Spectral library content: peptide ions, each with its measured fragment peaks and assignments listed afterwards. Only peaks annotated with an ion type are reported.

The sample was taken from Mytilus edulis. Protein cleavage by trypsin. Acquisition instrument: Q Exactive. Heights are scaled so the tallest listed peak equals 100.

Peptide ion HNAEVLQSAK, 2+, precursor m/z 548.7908
84.045:7% Imm-E-18
84.081:15% Imm-K-17
86.097:15% Imm-L/I
87.055:2% Imm-N
101.071:7% Imm-Q
110.071:100% Imm-H
129.102:17% y1-18
130.086:10% y1-17
147.113:16% y1
158.092:2% int(NA-28)
159.077:2% int(SA)
186.087:3% int(NA)
198.087:5% int(QS-18)
216.098:2% int(QS)
218.149:8% y2
224.113:2% a2
235.082:10% b2-17
252.109:22% b2
300.155:5% int(AEV)
305.134:2% b3-18
305.181:13% y3
315.129:8% int(NAE)
323.143:2% b3
414.195:6% int(NAEV)
415.232:2% y4-18
416.216:5% y4-17
433.238:5% y4
452.188:10% b4
523.260:2% a5
540.272:2% p-17(2+)
546.324:7% y5
551.255:17% b5
645.394:3% y6
664.341:13% b6
792.396:2% b7
845.477:14% y8
942.484:5% y9-17
959.514:17% y9
Probability: 0.99

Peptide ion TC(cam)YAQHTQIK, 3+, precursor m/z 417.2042
101.071:19% Imm-Q
101.108:4% Imm-K
110.072:48% Imm-H
129.102:100% y1-18
130.086:35% y1-17
133.043:7% Imm-C(cam)
136.076:48% Imm-Y
147.113:38% y1
260.197:5% y2
368.710:5% y6-18(2+)
369.202:6% y6-17(2+)
388.256:6% y3
413.232:7% y7(2+)
480.257:4% int(HTQI)
489.303:12% y4
494.760:5% y8(2+)
566.270:4% y9-17(2+)
626.362:13% y5
737.392:5% y6-17
754.420:4% y6
825.450:9% y7
Probability: 0.99